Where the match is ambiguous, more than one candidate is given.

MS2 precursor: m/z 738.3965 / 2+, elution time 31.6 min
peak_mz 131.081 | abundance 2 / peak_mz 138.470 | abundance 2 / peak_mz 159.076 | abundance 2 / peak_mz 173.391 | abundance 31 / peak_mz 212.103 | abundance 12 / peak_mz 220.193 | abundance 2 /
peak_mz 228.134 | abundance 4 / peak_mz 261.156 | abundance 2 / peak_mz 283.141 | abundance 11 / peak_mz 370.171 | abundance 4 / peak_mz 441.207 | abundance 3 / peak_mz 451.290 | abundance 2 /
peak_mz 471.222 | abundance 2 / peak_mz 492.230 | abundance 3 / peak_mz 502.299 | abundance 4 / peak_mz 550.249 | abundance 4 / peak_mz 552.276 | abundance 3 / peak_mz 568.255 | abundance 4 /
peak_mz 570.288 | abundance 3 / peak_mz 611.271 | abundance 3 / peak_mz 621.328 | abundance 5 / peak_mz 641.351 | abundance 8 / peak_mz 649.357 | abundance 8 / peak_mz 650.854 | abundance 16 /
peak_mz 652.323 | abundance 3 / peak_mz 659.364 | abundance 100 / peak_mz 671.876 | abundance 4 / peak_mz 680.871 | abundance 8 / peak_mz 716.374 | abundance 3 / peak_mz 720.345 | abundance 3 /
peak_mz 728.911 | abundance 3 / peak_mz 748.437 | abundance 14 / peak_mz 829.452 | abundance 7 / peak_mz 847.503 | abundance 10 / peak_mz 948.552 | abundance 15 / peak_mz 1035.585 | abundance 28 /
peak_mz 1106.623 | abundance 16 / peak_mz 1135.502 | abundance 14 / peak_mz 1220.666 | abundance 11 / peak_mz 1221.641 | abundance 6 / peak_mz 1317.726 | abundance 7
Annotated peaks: 261.156: y2 +NK | 502.299: y4 +QL | 748.437: y6 +VF | 847.503: y7 +V | 948.552: y8 +T | 1035.585: y9 +S | 1106.623: y10 +A | 1220.666: y11 +N | 1317.726: y12 +P | 659.364: y12^2 | 159.076: b2 +SA | 370.171: b4 +PN | 441.207: b5 +A | 650.854: y12-NH3^2 | 131.081: a2 | 228.134: a3 | 212.103: int PN | 283.141: int APN | 471.222: int PNAST | 570.288: int PNASTV
Assignment: SAPNASTVVFQLNK
Assignment confidence: high, 99%
Elemental formula: C65H106N18O21 | Precursor error: +0.3 ppm | Cleavages seen: 9 of 13 | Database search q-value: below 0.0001 | Protein: Periplasmic oligopeptide-binding protein (oppA, A0A0D8FXN5) | Residues whose order the peaks leave open: S1-A2, V9-F10, Q11-L12, N13-K14

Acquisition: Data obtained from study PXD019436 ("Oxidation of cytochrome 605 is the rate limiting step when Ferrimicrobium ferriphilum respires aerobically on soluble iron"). Species sampled: Ferrimicrobium acidiphilum DSM 19497. Recorded for this sample: run type: fraction series; strain: DSM 19497; material: cells; fraction: basic reverse phase fraction 11. Protease: trypsin. Acquisition: HCD on Orbitrap Fusion.